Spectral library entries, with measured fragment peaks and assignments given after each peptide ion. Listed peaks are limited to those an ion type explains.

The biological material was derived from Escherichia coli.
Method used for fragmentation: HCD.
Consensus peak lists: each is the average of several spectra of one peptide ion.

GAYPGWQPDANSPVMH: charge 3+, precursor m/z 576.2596
127.087 (1) "int. PG-CO",
129.066 (4) "b2",
136.076 (100) "immonium Y",
155.081 (7) "int. PG",
156.077 (26) "y1",
159.077 (2) "int. DA-CO",
159.092 (20) "immonium W",
169.133 (4) "int. PV-CO",
185.092 (4) "int. SP",
187.071 (2) "int. DA",
197.129 (4) "int. PV",
213.087 (9) "int. PD",
216.113 (2) "int. GW-CO",
226.119 (3) "int. QP",
235.107 (5) "int. AY",
244.107 (4) "int. GW",
269.106 (3) "y2-H2O",
284.124 (5) "int. PDA",
284.160 (2) "int. SPV",
287.117 (16) "y2",
292.129 (3) "b3",
315.145 (2) "int. WQ",
372.166 (2) "int. GWQ",
386.185 (3) "y3",
398.166 (2) "int. PDAN",
483.238 (14) "y4",
570.269 (5) "y5",
604.289 (2) "a6",
632.282 (4) "b6",
684.314 (3) "y6",
755.349 (5) "y7",
870.377 (3) "y8",
949.422 (2) "y9-H2O",
950.411 (2) "y9-NH3",
967.426 (12) "y9"
ID confidence: confident, 99%

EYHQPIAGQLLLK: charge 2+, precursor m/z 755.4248
129.066 (6) "int. AG",
129.103 (37) "y1-H2O",
130.087 (17) "y1-NH3",
136.076 (20) "immonium Y",
147.113 (29) "y1",
183.150 (9) "int. PI-CO",
186.088 (7) "int. GQ",
199.181 (5) "int. LL-CO",
211.145 (7) "int. PI",
226.119 (6) "int. QP",
227.176 (5) "int. LL",
242.186 (4) "y2-H2O",
257.125 (8) "int. AGQ",
260.197 (22) "y2",
265.119 (7) "a2",
266.125 (55) "int. HQ",
282.181 (6) "int. PIA",
299.172 (8) "int. GQL",
373.281 (9) "y3",
412.161 (45) "b3-H2O",
429.188 (26) "int. YHQ",
430.172 (77) "b3",
486.366 (9) "y4",
512.748 (6) "b9 2+",
530.237 (6) "a4",
540.219 (26) "b4-H2O",
558.231 (31) "b4",
580.347 (22) "int. PIAGQL",
609.374 (8) "y11 2+",
671.447 (12) "y6",
742.484 (13) "y7",
746.415 (5) "parent-H2O 2+",
746.916 (5) "parent-NH3 2+",
839.404 (4) "b7",
952.622 (100) "y9",
1006.476 (6) "b9-H2O",
1024.488 (13) "b9",
1063.657 (15) "y10-NH3",
1080.678 (8) "y10",
1137.569 (9) "b10"
ID confidence: confident, 99%

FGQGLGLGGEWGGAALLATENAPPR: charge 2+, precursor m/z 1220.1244
101.071 (33) "immonium Q",
120.081 (60) "immonium F",
159.092 (15) "immonium W",
175.119 (41) "y1",
177.103 (12) "a2",
200.104 (15) "int. GAA",
205.097 (11) "b2",
243.109 (26) "int. GQG",
255.147 (14) "y2-NH3",
257.126 (22) "int. GGAA",
272.173 (14) "y2",
283.142 (11) "int. NAP",
333.157 (16) "b3",
352.198 (51) "y3-NH3",
369.224 (95) "y3",
390.177 (24) "b4",
440.263 (29) "y4",
486.237 (19) "b5-NH3",
542.276 (12) "b6-H2O",
543.261 (13) "b6-NH3",
554.305 (38) "y5",
655.360 (14) "b7-H2O",
683.348 (21) "y6",
968.519 (48) "y9",
1081.600 (36) "y10",
1152.637 (41) "y11",
1223.681 (20) "y12",
1280.697 (36) "y13",
1337.721 (100) "y14",
1523.800 (71) "y15",
1709.861 (34) "y17",
1766.888 (89) "y18",
1879.985 (16) "y19",
1936.989 (38) "y20"
ID confidence: confident, 99%